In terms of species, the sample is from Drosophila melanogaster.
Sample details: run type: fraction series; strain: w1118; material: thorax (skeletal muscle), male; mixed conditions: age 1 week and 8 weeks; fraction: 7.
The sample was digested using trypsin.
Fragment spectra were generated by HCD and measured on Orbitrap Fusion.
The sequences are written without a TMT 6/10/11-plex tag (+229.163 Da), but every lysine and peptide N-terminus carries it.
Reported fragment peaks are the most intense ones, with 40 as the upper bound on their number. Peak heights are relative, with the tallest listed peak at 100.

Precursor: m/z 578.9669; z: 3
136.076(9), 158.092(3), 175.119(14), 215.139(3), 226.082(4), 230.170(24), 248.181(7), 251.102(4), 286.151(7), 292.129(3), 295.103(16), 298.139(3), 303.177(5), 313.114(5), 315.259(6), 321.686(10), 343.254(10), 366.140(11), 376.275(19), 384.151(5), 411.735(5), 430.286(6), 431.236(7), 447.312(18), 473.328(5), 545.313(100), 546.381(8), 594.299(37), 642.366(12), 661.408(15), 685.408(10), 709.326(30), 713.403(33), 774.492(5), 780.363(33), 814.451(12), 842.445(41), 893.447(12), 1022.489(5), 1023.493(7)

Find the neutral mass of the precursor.
1733.879 Da, the result of (m/z minus 1.00728) times 3.

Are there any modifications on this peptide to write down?
Modifications to report: none.

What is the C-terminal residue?
Arginine, symbol R.

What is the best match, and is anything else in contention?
{"ISDPAELADYQQR": "99%"}

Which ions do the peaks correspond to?
136.076 Imm-Y
158.092 y1-NH3+
175.119 y1+
230.170 cleaved tag
286.151 y2-NH3+
292.129 int YQ
298.139 int PAE
303.177 y2+
315.259 a1+
343.254 b1+
430.286 b2+
431.236 y3+
545.313 b3+
594.299 y4+
642.366 b4+
685.408 a5+
709.326 y5+
713.403 b5+
780.363 y6+
814.451 a6+
842.445 b6+
893.447 y7+
1022.489 y8+
1023.493 y8+ 13C

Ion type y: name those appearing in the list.
y1, y2, y3, y4, y5, y6, y7 and y8.